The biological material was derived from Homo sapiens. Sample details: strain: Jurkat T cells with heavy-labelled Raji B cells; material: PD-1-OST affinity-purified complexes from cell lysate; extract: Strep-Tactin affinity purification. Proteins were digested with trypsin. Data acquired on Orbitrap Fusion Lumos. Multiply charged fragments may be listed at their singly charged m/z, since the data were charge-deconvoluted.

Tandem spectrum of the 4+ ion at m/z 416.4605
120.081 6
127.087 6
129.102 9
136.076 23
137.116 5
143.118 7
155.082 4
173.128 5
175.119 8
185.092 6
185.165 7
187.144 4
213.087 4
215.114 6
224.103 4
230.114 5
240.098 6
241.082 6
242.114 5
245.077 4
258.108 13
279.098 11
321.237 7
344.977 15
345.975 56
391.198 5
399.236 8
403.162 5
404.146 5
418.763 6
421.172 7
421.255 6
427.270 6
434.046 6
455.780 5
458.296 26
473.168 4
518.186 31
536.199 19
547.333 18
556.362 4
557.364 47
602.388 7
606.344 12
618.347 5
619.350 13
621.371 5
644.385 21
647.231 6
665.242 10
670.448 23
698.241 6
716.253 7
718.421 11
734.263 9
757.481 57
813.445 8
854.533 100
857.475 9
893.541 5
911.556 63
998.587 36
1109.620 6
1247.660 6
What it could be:
  QEYDESGPSIVHR(+10)K(+8): 99%
Molecular formula: C58[13C]12H109N15[15N]6O25
Intensity explained: 65%
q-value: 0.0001
Measured neutral mass: 1661.813 Da
Residues whose order the peaks leave open: Q1-E2, R13-K14
Labelled peaks:
120.081 6 ?
127.087 6 internal GP-28
129.102 9 ?
136.076 23 Imm-Y
137.116 5 y1-18
143.118 7 ?
155.082 4 internal GP
173.128 5 ?
175.119 8 ?
185.092 6 internal PS
185.165 7 ?
187.144 4 ?
213.087 4 ?
215.114 6 ?
224.103 4 internal SGP-18
230.114 5 a2
240.098 6 b2-18
241.082 6 b2-17
242.114 5 internal SGP
245.077 4 internal DE
258.108 13 b2
279.098 11 internal YD
321.237 7 y2
344.977 15 ?
345.975 56 ?
391.198 5 ?
399.236 8 ?
403.162 5 b3-18
404.146 5 b3-17
418.763 6 y7-18^2
421.172 7 b3
421.255 6 ?
427.270 6 ?
434.046 6 ?
455.780 5 ?
458.296 26 y3
473.168 4 ?
518.186 31 b4-18
536.199 19 b4
547.333 18 ?
556.362 4 ?
557.364 47 y4
602.388 7 ?
606.344 12 ?
618.347 5 ?
619.350 13 ?
621.371 5 ?
644.385 21 ?
647.231 6 b5-18
665.242 10 b5
670.448 23 y5
698.241 6 ?
716.253 7 ?
718.421 11 ?
734.263 9 b6-18
757.481 57 y6
813.445 8 ?
854.533 100 y7
857.475 9 ?
893.541 5 y8-18
911.556 63 y8
998.587 36 y9
1109.620 6 y10-18
1247.660 6 ?